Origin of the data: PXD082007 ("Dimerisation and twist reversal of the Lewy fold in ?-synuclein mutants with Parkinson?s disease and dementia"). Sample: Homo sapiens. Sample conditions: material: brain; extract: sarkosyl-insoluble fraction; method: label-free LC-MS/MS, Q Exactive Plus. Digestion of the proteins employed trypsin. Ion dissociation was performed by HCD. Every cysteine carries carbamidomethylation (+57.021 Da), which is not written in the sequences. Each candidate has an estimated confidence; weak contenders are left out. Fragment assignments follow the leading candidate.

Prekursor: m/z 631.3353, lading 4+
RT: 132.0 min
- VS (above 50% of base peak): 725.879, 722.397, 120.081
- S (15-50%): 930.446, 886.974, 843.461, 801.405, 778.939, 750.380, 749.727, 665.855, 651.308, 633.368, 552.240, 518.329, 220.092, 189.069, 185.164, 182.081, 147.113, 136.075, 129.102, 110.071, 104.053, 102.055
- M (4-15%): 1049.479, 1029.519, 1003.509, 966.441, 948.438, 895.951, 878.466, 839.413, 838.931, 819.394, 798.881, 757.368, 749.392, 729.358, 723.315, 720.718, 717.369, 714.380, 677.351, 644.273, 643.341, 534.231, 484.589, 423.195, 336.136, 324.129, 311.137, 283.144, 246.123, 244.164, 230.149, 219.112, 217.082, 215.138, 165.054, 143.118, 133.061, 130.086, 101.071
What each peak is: 147.113: y1 +K, 518.329: y5, 665.855: y12²⁺, 722.397: y13²⁺ +L, 778.939: y14²⁺ +L, 843.461: y15²⁺ +E, 886.974: y16²⁺ +S, 324.129: b3 +EGH, 423.195: b4 +V, 552.240: b5 +E, 651.308: b6 +V, 750.380: b7 +V, 966.441: b9 +SE, 838.931: b15²⁺, 895.951: b16²⁺ +N, 129.102: y1-H2O, 130.086: y1-NH3, 1029.519: y10-NH3, 878.466: y16-NH3²⁺, 534.231: b5-H2O, 819.394: b8-H2O, 948.438: b9-H2O, 102.055: a1, 217.082: internal SE, 230.149: internal TK, 101.071: Imm-Q, 110.071: Imm-H
Match: EGHVEVVSELLQREANVDAATKK (confidence 99%)
Modified residues: none
Formula: C107H180N32O38
Monoisotopic mass: 2521.3136 Da
Intensity explained: 45%
Cleavages seen: 13 of 22
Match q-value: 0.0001
From protein: Ankyrin-3 (ANK3, Q12955)
Residues: 84-106
Order not fixed by the main ion series: E1-H3, Q12-A15, V17-D18, A19-K22